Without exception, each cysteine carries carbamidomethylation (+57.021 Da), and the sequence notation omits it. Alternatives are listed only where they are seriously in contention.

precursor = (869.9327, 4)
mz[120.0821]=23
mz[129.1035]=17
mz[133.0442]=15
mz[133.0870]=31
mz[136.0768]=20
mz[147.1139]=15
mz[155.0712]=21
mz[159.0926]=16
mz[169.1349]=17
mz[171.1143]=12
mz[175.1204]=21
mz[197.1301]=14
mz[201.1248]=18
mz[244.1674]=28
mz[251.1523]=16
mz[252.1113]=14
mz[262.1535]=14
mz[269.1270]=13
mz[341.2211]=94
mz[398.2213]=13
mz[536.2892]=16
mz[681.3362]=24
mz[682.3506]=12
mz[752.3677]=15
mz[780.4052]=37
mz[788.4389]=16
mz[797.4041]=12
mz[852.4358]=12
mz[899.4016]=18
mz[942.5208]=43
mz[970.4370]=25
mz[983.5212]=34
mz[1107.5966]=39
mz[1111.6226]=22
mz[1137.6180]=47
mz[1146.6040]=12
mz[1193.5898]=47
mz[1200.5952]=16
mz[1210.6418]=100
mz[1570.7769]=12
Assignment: NHTGSLAVANNNPTITVADSLSCPVMQNVQPPK isolated at M+2
Probability correct: 55%
Neutral mass: 3475.702 Da (M+2 peak)
Peak assignments: {"y1-H2O": 129.1035, "C(cam) immonium": 133.0442, "y1": 147.1139, "y3^2": 171.1143, "y2": 244.1674, "b2": 252.1113, "y3": 341.2211, "b7": 681.3362, "b8": 780.4052, "y10": 1137.6180}

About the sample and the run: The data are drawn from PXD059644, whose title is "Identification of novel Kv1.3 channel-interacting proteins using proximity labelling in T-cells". This one is from Homo sapiens. Sample conditions: strain: Jurkat clone E6-1; material: cells; medium: RPMI-1640 with 10% FBS. Proteins were proteolysed with trypsin. The mass spectrometer used for acquisition was Q Exactive. Peaks come from MaxQuant's processed lists, in which most multiply charged fragments are given as 1+.